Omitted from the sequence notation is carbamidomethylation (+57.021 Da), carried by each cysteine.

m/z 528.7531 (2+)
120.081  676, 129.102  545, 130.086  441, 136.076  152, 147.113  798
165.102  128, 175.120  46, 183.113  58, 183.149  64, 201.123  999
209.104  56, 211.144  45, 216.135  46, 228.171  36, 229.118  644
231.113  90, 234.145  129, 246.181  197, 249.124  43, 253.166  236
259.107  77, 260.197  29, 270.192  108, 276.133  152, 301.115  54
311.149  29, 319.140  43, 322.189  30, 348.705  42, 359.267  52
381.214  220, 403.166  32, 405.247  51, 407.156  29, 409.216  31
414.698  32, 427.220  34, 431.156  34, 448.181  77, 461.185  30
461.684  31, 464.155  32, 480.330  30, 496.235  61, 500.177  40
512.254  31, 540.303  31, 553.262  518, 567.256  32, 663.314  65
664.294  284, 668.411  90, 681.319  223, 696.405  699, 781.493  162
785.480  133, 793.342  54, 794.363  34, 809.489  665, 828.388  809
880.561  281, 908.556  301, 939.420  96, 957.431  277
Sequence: VEFQGDFSK
Confidence: high, 99%
Close rivals: nothing close
Mods: none; Elemental formula: C48H69N11O16; Theoretical neutral mass: 1055.4924 Da; Intensity explained: 62%; Protein match: Sex hormone-binding globulin (shbg, Q5MNV9); Residues: 248-256; Observed mass: 1055.492 Da
Peak assignments: y1 = 147.11, y2 = 234.15, y3 = 381.21, y4 = 496.24, y5 = 553.26, y6 = 681.32, y7 = 828.39, y7²⁺ = 414.70, y8 = 957.43, b2 = 229.12, y1-H2O = 129.10, y1-NH3 = 130.09, y2-H2O = 216.14, y6-H2O = 663.31, y6-NH3 = 664.29, y8-H2O = 939.42, a2 = 201.12, FQ internal = 276.13, QGD internal = 301.12, GDFS internal = 407.16, FQGD internal = 448.18, immonium F = 120.08

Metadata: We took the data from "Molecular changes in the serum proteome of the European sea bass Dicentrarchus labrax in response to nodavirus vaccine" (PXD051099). The sample is from Dicentrarchus labrax. Experimental condition: material: blood serum. The sample was digested using trypsin. Acquisition was done on Orbitrap Exploris 480.